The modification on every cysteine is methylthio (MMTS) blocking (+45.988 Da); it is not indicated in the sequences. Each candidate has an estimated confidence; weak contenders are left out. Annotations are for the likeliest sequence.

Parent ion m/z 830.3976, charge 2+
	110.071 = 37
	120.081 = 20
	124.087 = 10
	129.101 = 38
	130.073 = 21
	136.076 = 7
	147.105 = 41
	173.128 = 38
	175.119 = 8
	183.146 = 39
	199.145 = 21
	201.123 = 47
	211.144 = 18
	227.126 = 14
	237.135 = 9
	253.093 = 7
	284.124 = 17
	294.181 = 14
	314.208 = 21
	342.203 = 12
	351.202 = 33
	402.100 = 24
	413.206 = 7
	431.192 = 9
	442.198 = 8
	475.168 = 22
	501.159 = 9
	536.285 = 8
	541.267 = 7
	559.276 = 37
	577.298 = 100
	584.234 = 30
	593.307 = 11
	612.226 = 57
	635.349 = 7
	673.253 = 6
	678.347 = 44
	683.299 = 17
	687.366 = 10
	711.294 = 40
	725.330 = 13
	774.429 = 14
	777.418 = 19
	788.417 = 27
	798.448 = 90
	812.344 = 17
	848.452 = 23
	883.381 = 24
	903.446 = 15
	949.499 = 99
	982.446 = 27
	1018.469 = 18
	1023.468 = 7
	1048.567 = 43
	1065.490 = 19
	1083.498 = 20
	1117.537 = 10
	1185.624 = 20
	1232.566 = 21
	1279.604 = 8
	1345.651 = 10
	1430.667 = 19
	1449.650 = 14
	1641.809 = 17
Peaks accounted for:
294.181  y2 +FK
351.202  y3 +G
577.298  y5 +PE
678.347  y6 +T
777.418  y7 +V
848.452  y8 +A
949.499  y9 +T
1048.567  y10 +V
1185.624  y11 +H
1449.650  y13 +CD
725.330  y13^2
211.144  b2 +PI
475.168  b4 +CD
612.226  b5 +H
711.294  b6 +V
812.344  b7 +T
883.381  b8 +A
442.198  b8^2
982.446  b9 +V
1083.498  b10 +T
129.101  y1-H2O
1065.490  b10-H2O
183.146  a2
584.234  a5
683.299  a6
173.128  int(VT-CO)
201.123  int(VT)
237.135  int(HV)
253.093  int(DH)
284.124  int(PEG)
431.192  int(PEGF)
501.159  int(CDHV)
110.071  imm. H
120.081  imm. F
Best hit: PICDHVTAVTPEGFK, high
Chemical formula: C73H114N18O22S2
Theoretical neutral mass: 1658.7796 Da
Backbone bonds with an ion: 10 of 14
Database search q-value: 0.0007
Protein match: Serum albumin 2-like (alb2, A0AAD8GI69)
Location: 32-46
Measured neutral mass: 1658.781 Da

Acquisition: The biological source of the sample is Acipenser baerii. enzyme=trypsin. MS used: Orbitrap Exploris 480.